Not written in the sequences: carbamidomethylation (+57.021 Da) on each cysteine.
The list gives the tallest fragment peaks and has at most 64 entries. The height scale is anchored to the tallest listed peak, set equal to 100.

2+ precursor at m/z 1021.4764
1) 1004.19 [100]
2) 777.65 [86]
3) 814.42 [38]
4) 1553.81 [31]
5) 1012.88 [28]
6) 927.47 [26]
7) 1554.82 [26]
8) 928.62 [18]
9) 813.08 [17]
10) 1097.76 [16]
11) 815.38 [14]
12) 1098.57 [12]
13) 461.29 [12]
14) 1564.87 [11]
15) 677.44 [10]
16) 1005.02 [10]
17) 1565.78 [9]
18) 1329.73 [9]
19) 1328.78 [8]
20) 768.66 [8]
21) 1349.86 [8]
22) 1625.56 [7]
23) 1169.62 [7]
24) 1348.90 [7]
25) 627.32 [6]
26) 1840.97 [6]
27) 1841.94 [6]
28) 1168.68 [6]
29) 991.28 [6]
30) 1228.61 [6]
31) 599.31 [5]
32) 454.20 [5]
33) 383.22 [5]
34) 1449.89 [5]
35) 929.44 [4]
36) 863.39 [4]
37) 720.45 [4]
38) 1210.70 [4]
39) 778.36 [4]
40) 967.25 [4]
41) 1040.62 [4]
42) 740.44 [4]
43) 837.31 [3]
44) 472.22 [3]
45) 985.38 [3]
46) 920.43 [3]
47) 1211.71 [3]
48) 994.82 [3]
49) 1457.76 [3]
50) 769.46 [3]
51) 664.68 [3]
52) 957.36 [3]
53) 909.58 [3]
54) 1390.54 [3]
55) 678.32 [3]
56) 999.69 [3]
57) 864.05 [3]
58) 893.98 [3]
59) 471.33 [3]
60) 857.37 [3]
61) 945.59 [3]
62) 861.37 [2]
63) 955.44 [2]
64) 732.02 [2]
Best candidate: QGMTAPQCAGIIHTDFER(+10) (confidence 0.99)
Mods: a heavy SILAC label on R18
Theoretical neutral mass: 2040.9385 Da
Share of listed intensity explained: 60%
Cleavages seen: 10 of 17
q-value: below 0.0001
Source protein: Ribosome-binding ATPase YchF (ychF, A0A0H3K6X1)
Species: Staphylococcus aureus
Neutral mass: 2040.938 Da
Fragment matches: y3 at 461.29 | b5-H2O at 471.33 | b5-NH3 at 472.22 | y5 at 677.44 | y5 13C at 678.32 | y13^2+ at 777.65 | y14^2+ at 813.08 | y6 at 814.42 | y6 13C at 815.38 | b8-NH3 at 857.37 | y15^2+ at 863.39 | y7-H2O at 909.58 | y7 or b9-H2O at 927.47 | b9 at 945.59 | b10-NH3 at 985.38 | precursor-H2O^2+ at 1012.88 | y8 at 1040.62 | y9 at 1097.76 | y10 at 1168.68 | b12-H2O at 1210.70 | b12 at 1228.61 | y11 at 1328.78 | y11 13C at 1329.73 | b14-NH3 at 1449.89 | y13 at 1553.81 | y13 13C at 1554.82 | b15-NH3 at 1564.87 | b15-NH3 13C at 1565.78 | b17-NH3 at 1840.97 | b17-NH3 13C at 1841.94

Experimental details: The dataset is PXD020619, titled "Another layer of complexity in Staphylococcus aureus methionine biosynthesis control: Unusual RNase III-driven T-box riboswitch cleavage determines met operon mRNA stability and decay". Sample species: Staphylococcus aureus subsp. aureus str. Newman. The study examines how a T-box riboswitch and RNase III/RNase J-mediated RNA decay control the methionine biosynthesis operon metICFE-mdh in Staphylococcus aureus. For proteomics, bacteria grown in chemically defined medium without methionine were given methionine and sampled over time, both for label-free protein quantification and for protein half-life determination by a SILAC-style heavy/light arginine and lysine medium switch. The digest was prepared with trypsin. The spectra were recorded with CID fragmentation. Fragment tolerance: 0.5 m/z.